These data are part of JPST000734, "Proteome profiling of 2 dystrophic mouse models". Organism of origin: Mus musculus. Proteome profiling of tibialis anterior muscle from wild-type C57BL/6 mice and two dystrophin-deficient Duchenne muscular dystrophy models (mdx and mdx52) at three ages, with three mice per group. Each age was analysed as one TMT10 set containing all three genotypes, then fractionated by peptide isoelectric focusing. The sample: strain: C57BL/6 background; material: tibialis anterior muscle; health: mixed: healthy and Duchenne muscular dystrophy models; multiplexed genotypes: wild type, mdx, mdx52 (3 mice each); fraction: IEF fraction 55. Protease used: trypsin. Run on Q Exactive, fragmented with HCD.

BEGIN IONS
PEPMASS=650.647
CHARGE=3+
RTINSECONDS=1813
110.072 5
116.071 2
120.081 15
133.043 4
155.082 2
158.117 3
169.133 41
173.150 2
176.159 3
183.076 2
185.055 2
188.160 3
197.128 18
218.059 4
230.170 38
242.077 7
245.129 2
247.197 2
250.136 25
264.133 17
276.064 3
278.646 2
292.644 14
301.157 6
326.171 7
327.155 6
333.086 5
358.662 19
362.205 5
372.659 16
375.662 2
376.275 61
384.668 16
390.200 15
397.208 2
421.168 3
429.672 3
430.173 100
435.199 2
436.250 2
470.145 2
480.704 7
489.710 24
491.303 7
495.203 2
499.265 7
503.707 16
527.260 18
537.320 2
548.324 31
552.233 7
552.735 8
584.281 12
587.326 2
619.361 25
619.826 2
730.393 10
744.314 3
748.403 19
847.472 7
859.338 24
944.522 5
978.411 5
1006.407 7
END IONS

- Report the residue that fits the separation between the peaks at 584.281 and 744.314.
  Subtraction gives 160.033, which matches the residue mass of cysteine (C) with carbamidomethylation (160.031).

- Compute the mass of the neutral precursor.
  The neutral mass is 1948.919 Da, from (m/z − 1.00728) × 3.

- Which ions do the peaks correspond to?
  376.275 = y1, 491.303 = y2, 548.324 = y3, 619.361 = y4, 748.403 = y5, 847.472 = y6, 944.522 = y7, 390.200 = b1, 527.260 = b2, 264.133 = b2^2, 584.281 = b3, 292.644 = b3^2, 744.314 = b4, 372.659 = b4^2, 859.338 = b5, 430.173 = b5^2, 1006.407 = b6, 503.707 = b6^2, 552.233 = b7^2, 730.393 = y5-18, 421.168 = b5-18^2, 362.205 = a1, 499.265 = a2, 978.411 = a6, 169.133 = int(PV-28), 197.128 = int(PV), 218.059 = int(GC[Carbamidomethyl]), 245.129 = int(FP), 276.064 = int(C[Carbamidomethyl]D), 326.171 = int(PVE), 333.086 = int(GC[Carbamidomethyl]D), 397.208 = int(PVEA), 470.145 = int(HGC[Carbamidomethyl]D), 110.072 = immonium H, 120.081 = immonium F, 133.043 = immonium C(cam), 230.170 = tag ion, 552.735 = b7^2+i

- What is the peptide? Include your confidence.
  [TMT6plex]-C[Carbamidomethyl]HGC[Carbamidomethyl]DFPVEAGDK[TMT6plex]
P(correct): 0.99

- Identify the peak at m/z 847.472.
  m/z 847.472 corresponds to y6, i.e. the last 6 residues (VEAGDK), charge 1+.

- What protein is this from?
  LIM domain-binding protein 3 (Ldb3, Q9JKS4), residues 665 to 677.

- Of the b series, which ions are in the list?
  b1, b2, b3, b4, b5, b6 and b7.